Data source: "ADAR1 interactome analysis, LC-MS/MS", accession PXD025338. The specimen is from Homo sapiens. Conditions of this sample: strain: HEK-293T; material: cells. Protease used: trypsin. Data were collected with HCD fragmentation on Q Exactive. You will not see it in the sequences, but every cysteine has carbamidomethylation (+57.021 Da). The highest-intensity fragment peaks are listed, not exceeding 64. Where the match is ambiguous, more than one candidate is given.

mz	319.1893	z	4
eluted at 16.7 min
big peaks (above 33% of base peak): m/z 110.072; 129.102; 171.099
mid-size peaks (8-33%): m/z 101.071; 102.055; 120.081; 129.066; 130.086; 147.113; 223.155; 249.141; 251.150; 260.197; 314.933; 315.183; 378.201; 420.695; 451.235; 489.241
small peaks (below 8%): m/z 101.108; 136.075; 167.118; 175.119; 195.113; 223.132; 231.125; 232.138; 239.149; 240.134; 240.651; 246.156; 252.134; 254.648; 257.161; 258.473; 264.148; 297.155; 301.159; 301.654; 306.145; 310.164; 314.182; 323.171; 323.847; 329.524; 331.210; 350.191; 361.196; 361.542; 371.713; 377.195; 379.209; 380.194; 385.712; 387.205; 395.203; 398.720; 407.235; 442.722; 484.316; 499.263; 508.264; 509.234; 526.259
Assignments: 101.071 immonium Q, 101.108 immonium K, 102.055 immonium E, 110.072 immonium H, 129.102 y1-H2O, 130.086 y1-NH3, 147.113 y1, 223.155 a2, 251.150 b2, 258.473 b6(3+), 260.197 y2, 301.159 b7(3+), 310.164 b5-NH3(2+), 314.933 precursor-NH3(4+), 315.183 precursor-NH3(4+) M+1, 361.196 b3-H2O, 377.195 int(EKH-H2O), 378.201 b6-H2O(2+), 379.209 b3, 387.205 b6(2+), 395.203 int(EKH), 442.722 b7-NH3(2+), 451.235 b7(2+), 484.316 y4-NH3, 499.263 b8-NH3(2+)
Top hit: HLQEKHQLLK, 99%
Modifications: none
Chemical formula: C57H96N18O15
Monoisotopic mass: 1272.7303 Da
Precursor mass error: -1.7 ppm
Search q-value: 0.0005
Taxon: Homo sapiens
Observed mass: 1272.728 Da